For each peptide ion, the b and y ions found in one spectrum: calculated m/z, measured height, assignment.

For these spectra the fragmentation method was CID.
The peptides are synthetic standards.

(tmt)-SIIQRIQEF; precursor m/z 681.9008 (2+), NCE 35
317.202	13	b1
346.690	2	y5++
414.269	17	b5++
423.187	2	y3
430.286	8	b2
470.811	5	b6++
523.803	2	y8++
534.840	30	b7++
536.271	1	y4
543.370	24	b3
599.361	100	b8++
671.429	9	b4
692.373	5	y5
820.431	8	y6
827.530	5	b5
933.515	15	y7
940.614	4	b6
1046.599	11	y8
1068.673	4	b7

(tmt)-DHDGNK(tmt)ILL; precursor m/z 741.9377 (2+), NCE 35
345.197	20	b1
443.800	1	y6++
482.256	7	b2
501.313	1	y7++
563.306	18	b6++
569.843	4	y8++
597.283	75	b3
619.848	67	b7++
654.304	6	b4
676.390	100	b8++
715.528	6	y4
768.347	2	b5
829.571	2	y5
886.592	64	y6
1001.619	8	y7
1138.678	24	y8

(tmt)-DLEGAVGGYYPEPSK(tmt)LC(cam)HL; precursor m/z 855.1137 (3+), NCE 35
269.161	5	y2
345.197	4	b1
429.191	6	y3
450.270	2	y5++
458.281	3	b2
493.786	1	y6++
542.276	67	y4
587.324	11	b3
606.834	2	y8++
644.345	9	b4
655.360	90	y9++
715.382	36	b5
736.892	34	y10++
814.451	39	b6
818.424	7	y11++
871.472	13	b7
875.445	11	y13++
899.533	4	y5
924.979	4	y14++
928.494	77	b8
960.498	1	y15++
986.565	5	y6
989.009	6	y16++
1011.533	16	b15++
1053.530	4	y17++
1068.075	24	b16++
1083.618	66	y7
1091.557	87	b9
1110.072	3	y18++
1148.090	30	b17++
1212.661	8	y8
1254.620	80	b10
1309.714	100	y9
1472.777	6	y10
1480.716	19	b12

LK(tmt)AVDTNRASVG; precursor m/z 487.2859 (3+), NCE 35
175.108	7	y2
236.178	2	b2++
262.140	3	y3
271.697	10	b3++
321.231	29	b4++
333.177	3	y4
352.688	3	y7++
378.744	25	b5++
410.201	5	y8++
429.268	47	b6++
459.736	14	y9++
471.349	38	b2
495.254	1	y10++
542.386	44	b3
564.340	8	b8++
599.859	24	b9++
603.321	8	y6
641.455	6	b4
643.375	100	b10++
673.883	3	y11++
692.909	8	b11++
704.369	13	y7
756.482	2	b5
819.396	62	y8
918.464	2	y9

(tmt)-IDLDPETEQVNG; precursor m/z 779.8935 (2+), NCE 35
289.151	10	y3
343.254	10	b1
417.209	15	y4
458.281	15	b2
546.252	10	y5
571.365	45	b3
647.299	20	y6
686.392	100	b4
873.395	25	y8
912.488	35	b6
988.422	10	y9
1013.535	35	b7
1101.506	15	y10
1142.578	55	b8
1216.533	10	y11
1270.636	35	b9
1369.705	25	b10

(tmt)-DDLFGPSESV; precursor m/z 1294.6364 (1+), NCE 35
460.224	83	b2
518.246	3	y5
573.308	53	b3
575.267	3	y6
720.377	100	b4
722.336	4	y7
777.398	75	b5
835.420	3	y8
874.451	8	b6
950.447	2	y9
961.483	24	b7
1090.525	85	b8
1177.557	49	b9

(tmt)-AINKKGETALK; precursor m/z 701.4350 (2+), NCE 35
301.207	39	b1
414.291	36	b2
432.282	1	y4
628.382	9	b10++
656.429	65	b4
746.441	100	y7
841.546	1	b6
874.536	7	y8
970.588	11	b7
988.579	46	y9
1101.663	41	y10

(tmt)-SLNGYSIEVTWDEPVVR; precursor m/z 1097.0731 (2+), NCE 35
430.286	20	b2
470.309	70	y4
544.329	20	b3
599.351	100	y5
601.351	30	b4
714.378	10	y6
764.414	40	b5
851.446	40	b6
882.434	10	y15++
900.457	30	y7
938.976	20	y16++
964.530	50	b7
1001.505	60	y8
1192.641	50	b9
1229.616	40	y10
1293.689	20	b10
1342.700	20	y11
1429.732	40	y12
1592.796	10	y13
1594.795	90	b12
1649.817	20	y14
1723.838	30	b13
1763.860	10	y15

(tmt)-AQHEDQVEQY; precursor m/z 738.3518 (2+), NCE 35
301.207	1	b1
310.140	5	y2
405.701	5	b5++
429.266	4	b2
439.182	3	y3
469.730	40	b6++
519.264	38	b7++
538.251	3	y4
566.325	8	b3
583.786	44	b8++
647.815	100	b9++
666.309	3	y5
695.367	10	b4
781.336	1	y6
810.394	14	b5
910.379	1	y7
938.453	16	b6
1037.521	41	b7
1047.438	2	y8
1166.564	31	b8